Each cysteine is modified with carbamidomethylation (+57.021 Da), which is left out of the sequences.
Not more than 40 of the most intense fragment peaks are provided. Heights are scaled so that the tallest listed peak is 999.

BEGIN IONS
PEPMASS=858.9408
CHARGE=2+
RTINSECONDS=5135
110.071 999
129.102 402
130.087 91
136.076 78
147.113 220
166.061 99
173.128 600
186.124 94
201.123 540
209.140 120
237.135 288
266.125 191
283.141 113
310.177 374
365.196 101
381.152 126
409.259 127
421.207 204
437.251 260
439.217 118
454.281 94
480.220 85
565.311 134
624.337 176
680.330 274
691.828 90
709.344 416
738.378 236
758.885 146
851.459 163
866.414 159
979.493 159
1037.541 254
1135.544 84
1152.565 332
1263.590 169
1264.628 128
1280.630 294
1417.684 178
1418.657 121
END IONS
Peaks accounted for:
mz,ion
147.113,y1 +K
310.177,y2 +Y
439.217,y3 +E
624.337,y5 +GK
738.378,y6 +N
851.459,y7 +L
1037.541,y8 +W
1152.565,y9 +D
1280.630,y10 +Q
1417.684,y11 +H
709.344,y11^2
758.885,y12^2 +V
201.123,b2 +TV
437.251,b4 +VH
565.311,b5 +Q
680.330,b6 +D
866.414,b7 +W
979.493,b8 +L
129.102,y1-H2O
130.087,y1-NH3
421.207,y3-H2O
1135.544,y9-NH3
1263.590,y10-NH3
173.128,a2
186.124,int GK
209.140,int VH-CO
237.135,int VH
266.125,int HQ
365.196,int VHQ
381.152,int HQD
480.220,int VHQD
110.071,immonium H
136.076,immonium Y
Proposed sequence: TVVHQDWLNGKEYK (prob. 99%)
Elemental formula: C78H117N21O23 | Precursor mass error: +2.3 ppm | Bonds covered: 11 of 13 | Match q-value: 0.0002 | Peptide ends: one end was not made by the enzyme | Residues the ladder does not order: T1-V2, G10-K11

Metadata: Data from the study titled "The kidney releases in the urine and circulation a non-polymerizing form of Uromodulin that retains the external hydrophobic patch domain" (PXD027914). Biological source: Homo sapiens. Sample details: material: urine; method: Orbitrap Exploris 480, FAIMS 3 compensation voltages, 180 min gradient. The sample was digested using trypsin. For these spectra the fragmentation method was HCD.